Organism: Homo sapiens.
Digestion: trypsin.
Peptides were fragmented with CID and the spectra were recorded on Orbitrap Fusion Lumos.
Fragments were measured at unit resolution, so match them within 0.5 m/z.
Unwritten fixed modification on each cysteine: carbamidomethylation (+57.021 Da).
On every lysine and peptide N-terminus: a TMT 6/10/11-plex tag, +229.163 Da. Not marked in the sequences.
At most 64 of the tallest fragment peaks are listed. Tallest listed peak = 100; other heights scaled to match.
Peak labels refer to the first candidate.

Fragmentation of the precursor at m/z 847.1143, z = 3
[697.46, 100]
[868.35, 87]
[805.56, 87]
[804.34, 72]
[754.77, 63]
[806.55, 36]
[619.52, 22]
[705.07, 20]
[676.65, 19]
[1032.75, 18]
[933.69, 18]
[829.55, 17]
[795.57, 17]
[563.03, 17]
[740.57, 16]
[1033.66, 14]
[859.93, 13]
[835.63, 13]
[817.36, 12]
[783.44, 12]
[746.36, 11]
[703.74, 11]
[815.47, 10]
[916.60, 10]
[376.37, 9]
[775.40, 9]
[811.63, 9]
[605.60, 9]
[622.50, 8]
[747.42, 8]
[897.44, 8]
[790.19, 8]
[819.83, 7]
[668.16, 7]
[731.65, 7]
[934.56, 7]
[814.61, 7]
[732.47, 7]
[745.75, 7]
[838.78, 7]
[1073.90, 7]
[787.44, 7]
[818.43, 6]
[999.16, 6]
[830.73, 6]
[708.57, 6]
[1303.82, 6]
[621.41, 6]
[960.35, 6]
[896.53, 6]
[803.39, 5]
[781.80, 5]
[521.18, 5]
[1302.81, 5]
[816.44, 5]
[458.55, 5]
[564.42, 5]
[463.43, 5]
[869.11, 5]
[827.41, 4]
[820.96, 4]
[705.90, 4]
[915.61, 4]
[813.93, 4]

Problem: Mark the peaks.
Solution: 376.37: y1 | 463.43: y2 | 563.03: b8^2 | 564.42: y3 | 619.52: b9^2 | 621.41: y4 | 676.65: b10^2 | 705.07: b11^2 | 754.77: b12^2 | 804.34: b13^2 | 805.56: y6 | 806.55: y6 M+1 | 868.35: b14^2 | 896.53: b6 | 915.61: y7-H2O | 916.60: b15^2 or y7-NH3 | 933.69: y7 | 934.56: y7 M+1 | 960.35: b16^2 | 1032.75: y8 | 1033.66: y8 M+1 | 1302.81: y11

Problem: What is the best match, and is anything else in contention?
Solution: EQNTGHNNINGVVQPSGTSK, probability 0.99